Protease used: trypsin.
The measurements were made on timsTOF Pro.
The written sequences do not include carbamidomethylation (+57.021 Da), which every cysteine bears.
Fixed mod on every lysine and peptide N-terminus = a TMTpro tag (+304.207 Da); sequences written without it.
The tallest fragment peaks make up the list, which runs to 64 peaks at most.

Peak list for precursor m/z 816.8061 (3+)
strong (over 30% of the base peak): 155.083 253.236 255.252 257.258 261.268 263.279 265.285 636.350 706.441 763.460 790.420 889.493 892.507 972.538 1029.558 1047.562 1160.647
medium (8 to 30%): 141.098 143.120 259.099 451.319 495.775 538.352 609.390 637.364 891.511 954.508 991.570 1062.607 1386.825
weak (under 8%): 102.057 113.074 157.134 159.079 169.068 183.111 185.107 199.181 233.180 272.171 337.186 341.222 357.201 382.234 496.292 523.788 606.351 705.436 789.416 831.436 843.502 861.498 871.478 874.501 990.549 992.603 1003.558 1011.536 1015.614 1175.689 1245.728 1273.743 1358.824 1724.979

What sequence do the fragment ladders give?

Neutral precursor mass: 2447.396 Da, from m/z 816.8061 at charge 3+.

y series, C-terminal residue first, counted from water plus a proton (19.018):
y1 451.319: +432.301 = K(+304.21)
y2 538.352: +87.033 = S
y3 609.390: +71.038 = A
y4 706.441: +97.051 = P
y5 763.460: +57.019 = G
y6 892.507: +129.047 = E
y7 991.570: +99.063 = V
y8 1062.607: +71.037 = A
y9 1175.689: +113.082 = L/I
Mass difference, last y ion to MH+: 1272.71 = an open gap

b ladder as read from the N-terminus, with a proton (1.007) as the base:
b? 636.350: +635.343 = an open gap
b? 790.420: +154.070 = maybe G + P; order not shown
b? 889.493: +99.073 = V
b? 990.549: +101.056 = T
b? 1047.562: +57.013 = G
b? 1160.647: +113.085 = L/I
b? 1273.743: +113.096 = L/I
b? 1386.825: +113.082 = L/I

So far the sequence reads <gap 635.343><gap 154.070>VTGLLLAVEGPASK, with masses in place of the unread parts. L is written for L/I.

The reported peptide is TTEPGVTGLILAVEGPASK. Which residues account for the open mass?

Gap 635.343 -> [TMTpro]-TTE (635.345)
Gap 154.070 -> PG (154.074)
The peptide's calculated mass is 2447.413 Da.

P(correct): 99%
Assigned peaks:
mz,ion
451.319,y_1
538.352,y_2
609.390,y_3
706.441,y_4
763.460,y_5
382.234,y_5^2+
892.507,y_6
991.570,y_7
496.292,y_7^2+
1062.607,y_8
1175.689,y_9
636.350,b_3
790.420,b_5
889.493,b_6
990.549,b_7
1047.562,b_8
1160.647,b_9
1273.743,b_10
1386.825,b_11
874.501,y_6-H2O
871.478,b_6-H2O
972.538,b_7-H2O
1029.558,b_8-H2O
1724.979,b_15-H2O
861.498,a_6
1245.728,a_10
1358.824,a_11
155.083,internal PG